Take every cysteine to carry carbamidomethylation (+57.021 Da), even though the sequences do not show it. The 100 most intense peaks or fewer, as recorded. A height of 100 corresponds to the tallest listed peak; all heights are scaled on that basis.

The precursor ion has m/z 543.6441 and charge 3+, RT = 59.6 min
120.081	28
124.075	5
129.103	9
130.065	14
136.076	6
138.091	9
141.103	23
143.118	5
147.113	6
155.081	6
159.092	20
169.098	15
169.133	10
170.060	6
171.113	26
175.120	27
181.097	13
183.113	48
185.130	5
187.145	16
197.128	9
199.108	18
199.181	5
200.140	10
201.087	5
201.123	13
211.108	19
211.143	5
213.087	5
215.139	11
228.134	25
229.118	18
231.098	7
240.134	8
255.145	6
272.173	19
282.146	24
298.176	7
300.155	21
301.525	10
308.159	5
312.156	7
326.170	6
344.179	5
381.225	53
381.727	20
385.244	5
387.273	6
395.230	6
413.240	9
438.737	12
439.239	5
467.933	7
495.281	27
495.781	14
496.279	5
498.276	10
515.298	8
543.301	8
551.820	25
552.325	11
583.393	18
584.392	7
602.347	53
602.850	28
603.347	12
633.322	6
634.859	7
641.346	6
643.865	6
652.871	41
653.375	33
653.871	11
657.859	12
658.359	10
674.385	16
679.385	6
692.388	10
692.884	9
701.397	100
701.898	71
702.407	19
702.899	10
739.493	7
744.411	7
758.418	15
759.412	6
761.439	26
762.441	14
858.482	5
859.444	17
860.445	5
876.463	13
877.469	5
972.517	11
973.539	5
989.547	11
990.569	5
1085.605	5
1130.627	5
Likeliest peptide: INPTTIIDFVSRPR
Est. probability: 0.99
Could also be: none in contention
PTMs: none | Formula: C73H121N21O21 | Precursor mass error: +3.6 ppm | Share of listed intensity explained: 71% | Backbone bonds with an ion: 11 of 13 | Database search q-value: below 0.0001 | Precursor neutral mass: 1627.910 Da | Order taken from the database: F9-V10, S11-R12
Assignments: 120.081 imm. F, 171.113 int(PT-CO), 175.120 y1, 181.097 int(PT-H2O), 187.145 int(TI-CO), 197.128 int(TI-H2O), 199.108 int(PT), 200.140 a2, 201.123 int(ID-CO), 211.108 b2-NH3, 215.139 int(TI), 228.134 b2, 229.118 int(ID), 255.145 y2-NH3, 272.173 y2, 282.146 int(PTT-H2O), 300.155 int(PTT), 308.159 b3-NH3, 381.225 y6++, 381.727 y6++ isotope, 413.240 int(PTTI), 438.737 y7++, 439.239 y7++ isotope, 467.933 y12+++, 495.281 y8++, 495.781 y8++ isotope, 496.279 y8++ 2nd isotope, 498.276 y4-NH3, 515.298 y4, 551.820 y9++, 552.325 y9++ isotope, 602.347 y10++, 602.850 y10++ isotope, 603.347 y10++ 2nd isotope, 643.865 y11-H2O++, 652.871 y11++, 653.375 y11++ isotope, 653.871 y11++ 2nd isotope, 679.385 b12++, 692.388 y12-H2O++, 692.884 y12-H2O++ isotope, 701.397 y12++, 701.898 y12++ isotope, 744.411 y6-NH3, 758.418 y13++, 761.439 y6, 762.441 y6 isotope, 859.444 y7-NH3, 860.445 y7-NH3 isotope, 876.463 y7, 877.469 y7 isotope, 972.517 y8-NH3, 989.547 y8, 1085.605 y9-NH3

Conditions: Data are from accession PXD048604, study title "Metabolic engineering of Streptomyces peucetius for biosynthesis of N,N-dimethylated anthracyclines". The biological material was derived from Streptomyces peucetius subsp. caesius. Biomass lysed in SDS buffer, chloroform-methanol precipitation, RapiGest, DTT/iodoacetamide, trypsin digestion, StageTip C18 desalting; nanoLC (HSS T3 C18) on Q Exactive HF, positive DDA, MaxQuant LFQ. The sample was digested using trypsin. Fragmentation: HCD; instrument: Q Exactive HF.